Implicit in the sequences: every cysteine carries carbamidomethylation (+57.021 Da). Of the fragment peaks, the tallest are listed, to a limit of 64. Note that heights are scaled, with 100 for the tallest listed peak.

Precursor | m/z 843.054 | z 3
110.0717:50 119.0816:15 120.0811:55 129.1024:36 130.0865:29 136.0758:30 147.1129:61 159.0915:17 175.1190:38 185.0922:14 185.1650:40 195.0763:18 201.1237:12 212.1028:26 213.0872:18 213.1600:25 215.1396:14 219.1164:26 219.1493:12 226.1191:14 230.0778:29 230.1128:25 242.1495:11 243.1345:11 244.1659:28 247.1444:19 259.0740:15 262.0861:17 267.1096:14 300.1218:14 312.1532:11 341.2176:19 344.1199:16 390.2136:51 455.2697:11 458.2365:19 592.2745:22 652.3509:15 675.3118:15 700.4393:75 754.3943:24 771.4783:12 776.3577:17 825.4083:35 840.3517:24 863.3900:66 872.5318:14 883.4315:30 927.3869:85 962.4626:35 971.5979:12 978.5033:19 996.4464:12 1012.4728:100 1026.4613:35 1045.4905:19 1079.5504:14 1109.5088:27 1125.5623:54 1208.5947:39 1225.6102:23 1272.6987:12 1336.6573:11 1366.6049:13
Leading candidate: VLQFHEEELTQM[+15.9949]VSTM[+15.9949]SDGWK 99%
Modifications: oxidation on M12 and oxidation on M16
Formula: C109H167N27O38S2
Backbone bonds with an ion: 12 of 20
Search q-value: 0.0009
Neutral mass: 2526.140 Da
Order not shown by the fragments: V1-L2, F4-E6, T10-M12, T15-M16, S17-D18, G19-W20
Identified fragments:
110.0717  immonium H
120.0811  immonium F
129.1024  y1-H2O
130.0865  y1-NH3
147.1129  y1
159.0915  immonium W
185.1650  a2
212.1028  internal TQ-H2O
213.1600  b2
215.1396  internal LT
230.1128  internal TQ
242.1495  internal LQ
243.1345  internal EL
267.1096  internal HE
341.2176  b3
390.2136  y3
592.2745  y5
675.3118  y6-CH4SO
754.3943  b6
776.3577  y7-CH4SO
840.3517  y7
863.3900  y8-CH4SO
883.4315  b7
927.3869  y8
962.4626  y9-CH4SO
1012.4728  b8
1026.4613  y9
1125.5623  b9
1208.5947  b10-H2O
1336.6573  b11-H2O

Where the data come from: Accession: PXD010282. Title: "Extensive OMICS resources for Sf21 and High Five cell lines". Organisms in this study: Spodoptera frugiperda and Trichoplusia ni. Sample details: strain: Sf21; material: cells; extract: tryptic peptides, high pH reversed-phase prefractionated; method: MaxQuant Andromeda peak list, HCD FTMS. The protease here was trypsin. Fragment m/z values are singly charged equivalents where a charge could be assigned, and as recorded otherwise.